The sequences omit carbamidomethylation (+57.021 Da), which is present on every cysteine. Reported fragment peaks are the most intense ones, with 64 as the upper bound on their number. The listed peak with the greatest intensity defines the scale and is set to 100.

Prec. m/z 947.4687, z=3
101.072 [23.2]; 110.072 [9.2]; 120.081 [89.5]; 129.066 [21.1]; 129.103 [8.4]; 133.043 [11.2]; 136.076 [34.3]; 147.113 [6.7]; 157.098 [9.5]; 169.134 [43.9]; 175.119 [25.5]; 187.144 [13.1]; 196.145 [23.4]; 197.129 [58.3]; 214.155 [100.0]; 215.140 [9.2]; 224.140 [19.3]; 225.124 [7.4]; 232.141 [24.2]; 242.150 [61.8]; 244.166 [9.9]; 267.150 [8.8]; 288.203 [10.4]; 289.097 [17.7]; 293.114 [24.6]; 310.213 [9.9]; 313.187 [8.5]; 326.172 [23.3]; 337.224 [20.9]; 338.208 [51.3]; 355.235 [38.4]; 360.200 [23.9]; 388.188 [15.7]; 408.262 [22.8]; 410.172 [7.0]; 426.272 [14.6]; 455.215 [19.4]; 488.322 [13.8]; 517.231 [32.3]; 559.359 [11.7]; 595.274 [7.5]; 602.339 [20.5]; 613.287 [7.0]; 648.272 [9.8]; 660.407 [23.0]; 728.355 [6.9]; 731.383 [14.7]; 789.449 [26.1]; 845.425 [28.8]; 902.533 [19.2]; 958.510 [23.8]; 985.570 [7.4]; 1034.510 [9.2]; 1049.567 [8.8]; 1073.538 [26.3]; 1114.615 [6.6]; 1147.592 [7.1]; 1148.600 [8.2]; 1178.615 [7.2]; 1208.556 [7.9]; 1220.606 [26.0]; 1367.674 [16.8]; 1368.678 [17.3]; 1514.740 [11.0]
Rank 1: QILAPVEESACQFFFDLNEK[+114.0429]QGR
Estimated confidence: 0.90
Calculated monoisotopic mass: 2839.3599 Da; Error: +8.6 ppm; Bond coverage: 14 of 22; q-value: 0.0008; Protein match: CWF19-like protein 1 (CWF19L1, Q69YN2); Species: Homo sapiens; Neutral mass: 2839.384 Da; Residues the ladder does not order: Q1-I2, P5-Q12
Annotation:
mz,ion
101.072,a1
120.081,imm(F)
133.043,imm(C(cam))
169.134,internal PV-CO
175.119,y1
197.129,internal PV
214.155,a2
224.140,b2-H2O
225.124,b2-NH3
232.141,y2
242.150,b2
289.097,internal CQ
326.172,internal PVE
337.224,b3-H2O
338.208,b3-NH3
355.235,b3
360.200,y3
408.262,b4-H2O
410.172,internal FFD
426.272,b4
455.215,internal PVEE
602.339,y4
613.287,internal PVEESA
731.383,y5
845.425,y6
958.510,y7
1073.538,y8
1220.606,y9
1367.674,y10
1368.678,y10 isotope
1514.740,y11

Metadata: This sample is of Homo sapiens origin. Sample details: strain: U2OS; material: cells; treatment: MG132 (proteasome inhibitor); dose: 10 µM; time: 4 h; medium: DMEM with 10% fetal bovine serum; extract: diGly (K-ε-GG) antibody enrichment; fraction: pool P2. Enzyme used for proteolysis: trypsin. Instrument = Q Exactive; fragmentation = HCD.